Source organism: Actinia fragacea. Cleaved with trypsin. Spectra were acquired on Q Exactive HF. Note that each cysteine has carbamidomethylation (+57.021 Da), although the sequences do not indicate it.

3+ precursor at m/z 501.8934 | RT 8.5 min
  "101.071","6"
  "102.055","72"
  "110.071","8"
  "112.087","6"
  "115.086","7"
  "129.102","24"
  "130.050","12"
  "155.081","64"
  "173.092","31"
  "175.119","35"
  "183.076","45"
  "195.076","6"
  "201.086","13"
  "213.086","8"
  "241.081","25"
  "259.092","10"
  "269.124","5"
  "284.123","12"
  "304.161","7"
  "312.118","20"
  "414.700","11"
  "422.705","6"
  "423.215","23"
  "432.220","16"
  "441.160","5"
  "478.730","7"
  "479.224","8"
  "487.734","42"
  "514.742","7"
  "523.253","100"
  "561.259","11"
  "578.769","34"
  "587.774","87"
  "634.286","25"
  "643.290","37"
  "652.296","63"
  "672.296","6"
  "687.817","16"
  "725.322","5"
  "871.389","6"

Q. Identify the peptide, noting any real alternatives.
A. EAEEAERQEQER
Estimated probability: 99%

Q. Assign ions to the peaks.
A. {"101.071": "Imm-Q", "102.055": "a1", "112.087": "Imm-R-NH3", "173.092": "a2", "175.119": "y1", "183.076": "b2-H2O", "201.086": "b2", "241.081": "int. EE-H2O", "259.092": "int. EE", "304.161": "y2", "312.118": "b3-H2O", "414.700": "y6-NH3²⁺", "423.215": "y6²⁺", "432.220": "y3", "441.160": "b4-H2O", "478.730": "y7-H2O²⁺", "479.224": "y7-NH3²⁺", "487.734": "y7²⁺", "514.742": "y8-NH3²⁺", "523.253": "y8²⁺", "561.259": "y4", "578.769": "y9-H2O²⁺", "587.774": "y9²⁺", "643.290": "y10-H2O²⁺", "652.296": "y10²⁺", "672.296": "y5-NH3", "687.817": "y11²⁺"}

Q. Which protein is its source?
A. Src substrate cortactin-like (LOC116293864, A0A6P8HNF6, Actinia tenebrosa), residues 431 to 442.

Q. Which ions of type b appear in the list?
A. b2.

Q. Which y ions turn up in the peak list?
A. y1, y2, y3, y4, y6, y7, y8, y9, y10 and y11.